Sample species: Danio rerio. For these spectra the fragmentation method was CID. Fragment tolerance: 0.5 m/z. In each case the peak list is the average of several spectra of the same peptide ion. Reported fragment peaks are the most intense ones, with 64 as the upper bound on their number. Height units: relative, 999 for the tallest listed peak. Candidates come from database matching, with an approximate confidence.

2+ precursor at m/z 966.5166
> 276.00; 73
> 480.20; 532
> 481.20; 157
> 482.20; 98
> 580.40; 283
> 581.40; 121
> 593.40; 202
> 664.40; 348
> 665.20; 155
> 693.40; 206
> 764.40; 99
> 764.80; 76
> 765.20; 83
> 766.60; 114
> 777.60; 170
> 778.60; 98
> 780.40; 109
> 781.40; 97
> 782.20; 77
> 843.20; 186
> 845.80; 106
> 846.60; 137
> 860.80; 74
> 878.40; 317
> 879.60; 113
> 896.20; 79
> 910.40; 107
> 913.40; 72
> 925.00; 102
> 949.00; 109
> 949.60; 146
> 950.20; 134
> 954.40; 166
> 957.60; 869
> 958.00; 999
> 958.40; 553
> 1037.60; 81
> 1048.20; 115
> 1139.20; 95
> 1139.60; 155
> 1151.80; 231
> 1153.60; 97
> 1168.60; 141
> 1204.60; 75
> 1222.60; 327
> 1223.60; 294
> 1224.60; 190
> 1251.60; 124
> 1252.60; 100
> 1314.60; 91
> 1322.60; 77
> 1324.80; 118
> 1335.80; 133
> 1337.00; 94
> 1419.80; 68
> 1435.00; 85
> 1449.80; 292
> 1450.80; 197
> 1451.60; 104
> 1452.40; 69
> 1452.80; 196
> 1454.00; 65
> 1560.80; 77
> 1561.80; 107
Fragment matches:
276.00,y2 +EK
480.20,y4 +GF
593.40,y5 +L
664.40,y6 +A
777.60,y7 +L
1222.60,y11
1335.80,y12 +L
1449.80,y14 +GG
1452.80,b14
1204.60,y11-H2O
1560.80,y15-NH3
580.40,b6-NH3
693.40,b7-NH3
764.40,b8-NH3
1251.60,b12-NH3
1322.60,b13-NH3
957.60,p-H2O^2
481.20,y4 iso1
581.40,b6-NH3 iso1
778.60,y7 iso1
1223.60,y11 iso1
1252.60,b12-NH3 iso1
1337.00,y12 iso1
1450.80,y14 iso1
1454.00,b14 iso1
Assignment: QLIQGGLADC[+57.0215]VLALGFEK [0.99]
Molecular formula: C86H142N22O26S; Bond coverage: 8 of 17